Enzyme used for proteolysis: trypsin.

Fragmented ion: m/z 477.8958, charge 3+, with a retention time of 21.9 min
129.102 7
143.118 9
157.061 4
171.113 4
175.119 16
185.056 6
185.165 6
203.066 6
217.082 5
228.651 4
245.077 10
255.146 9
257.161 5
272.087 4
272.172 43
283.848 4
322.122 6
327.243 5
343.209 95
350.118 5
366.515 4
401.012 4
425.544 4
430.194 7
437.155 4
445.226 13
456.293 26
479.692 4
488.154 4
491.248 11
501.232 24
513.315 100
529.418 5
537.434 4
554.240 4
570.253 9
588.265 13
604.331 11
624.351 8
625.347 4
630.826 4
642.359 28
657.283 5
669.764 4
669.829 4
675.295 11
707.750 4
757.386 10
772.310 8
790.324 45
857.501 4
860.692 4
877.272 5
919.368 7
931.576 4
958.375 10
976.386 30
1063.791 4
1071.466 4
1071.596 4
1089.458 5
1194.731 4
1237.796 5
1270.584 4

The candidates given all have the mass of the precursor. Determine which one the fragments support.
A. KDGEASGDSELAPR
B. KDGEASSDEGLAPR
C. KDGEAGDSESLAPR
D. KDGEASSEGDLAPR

Choice B (KDGEASSDEGLAPR).

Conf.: secure, 99%
Fragment annotation: internal-GL-CO at 143.12; internal-GL at 171.11; y1 at 175.12; internal-SD-H2O at 185.06; internal-SD at 203.07; internal-DE-CO at 217.08; y4 2+ at 228.65; internal-DE at 245.08; y2-NH3 at 255.15; y5 2+ at 257.16; y2 at 272.17; y3 at 343.21; b4 at 430.19; y4 at 456.29; b10-H2O 2+ at 479.69; b5 at 501.23; y5 at 513.32; b6-H2O at 570.25; b6 at 588.27; y6-H2O at 624.35; y6 at 642.36; b7-H2O at 657.28; b7 at 675.30; y7 at 757.39; b8-H2O at 772.31; b8 at 790.32; b9 at 919.37; b10-H2O at 958.38; b10 at 976.39; b11-H2O at 1071.47